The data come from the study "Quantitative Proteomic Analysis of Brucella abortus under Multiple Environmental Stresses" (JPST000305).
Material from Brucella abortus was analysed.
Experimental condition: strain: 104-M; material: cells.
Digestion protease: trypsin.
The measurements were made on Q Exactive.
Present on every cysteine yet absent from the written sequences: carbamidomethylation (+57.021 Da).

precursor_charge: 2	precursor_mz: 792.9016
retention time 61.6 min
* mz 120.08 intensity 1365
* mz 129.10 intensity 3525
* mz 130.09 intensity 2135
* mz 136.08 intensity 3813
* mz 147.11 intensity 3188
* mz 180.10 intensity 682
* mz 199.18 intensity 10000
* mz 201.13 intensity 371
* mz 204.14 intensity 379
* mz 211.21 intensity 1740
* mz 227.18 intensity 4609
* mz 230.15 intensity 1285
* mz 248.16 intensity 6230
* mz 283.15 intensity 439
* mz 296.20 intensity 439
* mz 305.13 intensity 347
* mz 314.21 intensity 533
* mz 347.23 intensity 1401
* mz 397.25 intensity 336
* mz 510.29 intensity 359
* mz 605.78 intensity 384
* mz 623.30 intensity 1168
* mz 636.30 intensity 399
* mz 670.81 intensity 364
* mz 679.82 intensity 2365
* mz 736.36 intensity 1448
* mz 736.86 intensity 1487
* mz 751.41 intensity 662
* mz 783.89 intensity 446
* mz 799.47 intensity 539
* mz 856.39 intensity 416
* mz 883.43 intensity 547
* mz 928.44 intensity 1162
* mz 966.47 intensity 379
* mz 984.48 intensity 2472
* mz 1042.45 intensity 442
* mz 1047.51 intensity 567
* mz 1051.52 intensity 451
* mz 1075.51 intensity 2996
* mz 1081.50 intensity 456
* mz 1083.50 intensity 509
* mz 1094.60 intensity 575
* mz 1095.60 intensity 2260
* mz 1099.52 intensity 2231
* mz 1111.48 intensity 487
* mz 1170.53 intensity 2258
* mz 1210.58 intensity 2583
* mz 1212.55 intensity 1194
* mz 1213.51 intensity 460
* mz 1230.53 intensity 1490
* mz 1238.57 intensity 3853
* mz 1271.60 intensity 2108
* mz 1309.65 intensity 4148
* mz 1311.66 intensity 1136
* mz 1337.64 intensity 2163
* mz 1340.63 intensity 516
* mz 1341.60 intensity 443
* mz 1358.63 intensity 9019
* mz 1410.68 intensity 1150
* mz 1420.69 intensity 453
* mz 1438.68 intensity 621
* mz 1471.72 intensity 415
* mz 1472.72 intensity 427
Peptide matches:
1. LLSTADTGFFYVTK and a sodium ion in place of a proton (+21.982 Da), position not fixed by the fragments (strong)
From protein: Large ribosomal subunit protein bL33 (rpmG, Q578A8)
Residues: 11-24
Taxon: Brucella abortus
Precursor neutral mass: 1583.789 Da
Identified fragments: 120.08 F immonium | 129.10 y1-H2O+ | 130.09 y1-NH3+ | 136.08 Y immonium | 147.11 y1+ | 199.18 a2+ | 201.13 internal-LS | 227.18 b2+ | 230.15 y2-H2O+ | 248.16 y2+ | 296.20 b3-H2O+ | 314.21 b3+ | 347.23 y3+ | 397.25 b4-H2O+ | 510.29 y4+ | 623.30 b6+ | 636.30 y11++ | 670.81 y12-H2O++ | 679.82 y12++ | 736.36 y13++ | 736.86 y13++ M+1 | 783.89 prec-H2O++ | 928.44 b9+ | 1047.51 a10+ | 1075.51 b10+ | 1081.50 y9-H2O+ | 1099.52 y9+ | 1170.53 y10+ | 1210.58 a11+ | 1238.57 b11+ | 1271.60 y11+ | 1309.65 a12+ | 1337.64 b12+ | 1340.63 y12-H2O+ | 1341.60 y12-NH3+ | 1358.63 y12+ | 1420.69 b13-H2O+ | 1438.68 b13+ | 1471.72 y13+ | 1472.72 y13+ M+1